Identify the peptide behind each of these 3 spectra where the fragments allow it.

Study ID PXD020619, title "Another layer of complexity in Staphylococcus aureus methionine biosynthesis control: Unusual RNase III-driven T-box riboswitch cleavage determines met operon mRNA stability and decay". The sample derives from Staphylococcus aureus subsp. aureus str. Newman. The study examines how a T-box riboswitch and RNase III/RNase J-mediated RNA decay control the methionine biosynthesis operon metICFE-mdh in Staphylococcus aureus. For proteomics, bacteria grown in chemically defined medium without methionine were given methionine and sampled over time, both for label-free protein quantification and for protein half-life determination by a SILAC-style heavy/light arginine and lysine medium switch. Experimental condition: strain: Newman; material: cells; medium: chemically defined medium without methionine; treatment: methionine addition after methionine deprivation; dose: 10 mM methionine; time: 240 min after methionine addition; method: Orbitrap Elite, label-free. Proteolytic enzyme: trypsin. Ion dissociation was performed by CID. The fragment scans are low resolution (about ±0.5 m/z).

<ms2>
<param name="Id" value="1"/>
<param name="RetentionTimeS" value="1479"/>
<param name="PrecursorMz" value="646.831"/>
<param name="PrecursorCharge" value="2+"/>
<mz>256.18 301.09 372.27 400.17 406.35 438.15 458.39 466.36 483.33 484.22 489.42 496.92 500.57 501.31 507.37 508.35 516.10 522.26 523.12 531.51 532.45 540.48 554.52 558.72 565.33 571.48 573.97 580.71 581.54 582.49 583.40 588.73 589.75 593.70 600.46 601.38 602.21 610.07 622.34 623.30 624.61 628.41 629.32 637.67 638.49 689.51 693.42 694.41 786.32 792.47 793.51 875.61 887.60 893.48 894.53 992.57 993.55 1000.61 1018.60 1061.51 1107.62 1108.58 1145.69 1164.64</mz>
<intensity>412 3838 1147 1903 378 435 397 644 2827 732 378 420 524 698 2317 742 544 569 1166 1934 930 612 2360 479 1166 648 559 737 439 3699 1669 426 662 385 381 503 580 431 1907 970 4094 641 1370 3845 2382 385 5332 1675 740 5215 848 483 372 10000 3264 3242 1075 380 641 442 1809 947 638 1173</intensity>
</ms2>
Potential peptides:
1. [+57.0215]-AGDVTVADTMKK (prob. 0.85)
Elemental formula: C53H93N15O20S | Matched intensity: 65% | Precursor neutral mass: 1291.647 Da | Order not fixed by the main ion series: none
Identified fragments:
y3: 406.35
y4: 507.37
y5: 622.34
y6: 693.42
y7: 792.47
y8: 893.48
y9: 992.57
y9^2: 496.92
y10: 1107.62
y10^2: 554.52
y11: 1164.64
b3: 301.09
b4: 400.17
b5: 501.31
b6: 600.46
b8: 786.32
b10: 1018.60
b5-H2O: 483.33
b10-H2O: 1000.61
a4: 372.27
p-H2O^2: 637.67
y4+i: 508.35
y5+i: 623.30
y6+i: 694.41
y7+i: 793.51
y8+i: 894.53
y9+i: 993.55
y10+i: 1108.58

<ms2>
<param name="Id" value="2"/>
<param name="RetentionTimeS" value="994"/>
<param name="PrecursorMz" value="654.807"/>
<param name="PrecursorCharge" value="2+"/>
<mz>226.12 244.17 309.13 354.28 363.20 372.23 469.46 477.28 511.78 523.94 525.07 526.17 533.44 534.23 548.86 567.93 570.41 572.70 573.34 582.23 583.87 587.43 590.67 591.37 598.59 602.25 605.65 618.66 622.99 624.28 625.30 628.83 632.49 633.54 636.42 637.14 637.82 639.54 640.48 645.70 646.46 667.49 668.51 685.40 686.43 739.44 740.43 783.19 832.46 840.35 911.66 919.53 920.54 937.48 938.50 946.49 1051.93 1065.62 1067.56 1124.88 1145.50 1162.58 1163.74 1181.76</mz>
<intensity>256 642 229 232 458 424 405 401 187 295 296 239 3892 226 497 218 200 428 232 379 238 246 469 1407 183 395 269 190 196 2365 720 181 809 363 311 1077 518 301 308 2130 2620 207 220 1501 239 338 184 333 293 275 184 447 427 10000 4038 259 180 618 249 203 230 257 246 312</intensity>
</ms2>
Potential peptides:
1. [+57.0215]-ADKPTDFNSEK (prob. 0.85)
Elemental formula: C55H85N15O22 | Matched intensity: 65% | Precursor neutral mass: 1307.599 Da | Order not fixed by the main ion series: A1-D2, S9-K11
Identified fragments:
y3: 363.20
y4: 477.28
y5: 624.28
y6: 739.44
y7: 840.35
y8: 937.48
y9: 1065.62
y9^2: 533.44
b2: 244.17
b3: 372.23
b5: 570.41
b6: 685.40
b7: 832.46
b8: 946.49
y8-H2O: 919.53
b2-H2O: 226.12
b3-H2O: 354.28
b10-NH3: 1145.50
p-H2O^2: 645.70
y5+i: 625.30
b6+i: 686.43
y6+i: 740.43
y8+i: 938.50

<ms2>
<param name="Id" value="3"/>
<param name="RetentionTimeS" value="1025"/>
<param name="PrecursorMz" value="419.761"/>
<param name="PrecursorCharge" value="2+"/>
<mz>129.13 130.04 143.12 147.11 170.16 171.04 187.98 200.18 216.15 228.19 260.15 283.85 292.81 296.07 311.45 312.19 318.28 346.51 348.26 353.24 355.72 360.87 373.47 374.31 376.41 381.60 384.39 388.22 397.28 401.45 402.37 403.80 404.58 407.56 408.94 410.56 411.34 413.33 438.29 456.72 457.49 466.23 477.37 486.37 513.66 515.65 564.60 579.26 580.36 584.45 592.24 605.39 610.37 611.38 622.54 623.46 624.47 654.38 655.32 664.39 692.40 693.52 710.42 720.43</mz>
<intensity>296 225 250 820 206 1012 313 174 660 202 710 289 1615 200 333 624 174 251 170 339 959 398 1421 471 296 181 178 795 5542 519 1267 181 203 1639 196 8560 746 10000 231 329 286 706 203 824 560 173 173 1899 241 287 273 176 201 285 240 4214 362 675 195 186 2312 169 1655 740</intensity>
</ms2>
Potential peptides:
1. [+57.0215]-ASHILIK (prob. 0.80)
Precursor neutral mass: 837.507 Da
Identified fragments:
y1: 147.11
y2: 260.15
y3: 373.47
y4: 486.37
y5: 623.46
y5^2: 312.19
y6: 710.42
y6^2: 355.72
b2: 216.15
b3: 353.24
b4: 466.23
b5: 579.26
b6: 692.40
p-H2O^2: 410.56
y3+i: 374.31
b5+i: 580.36
y5+i: 624.47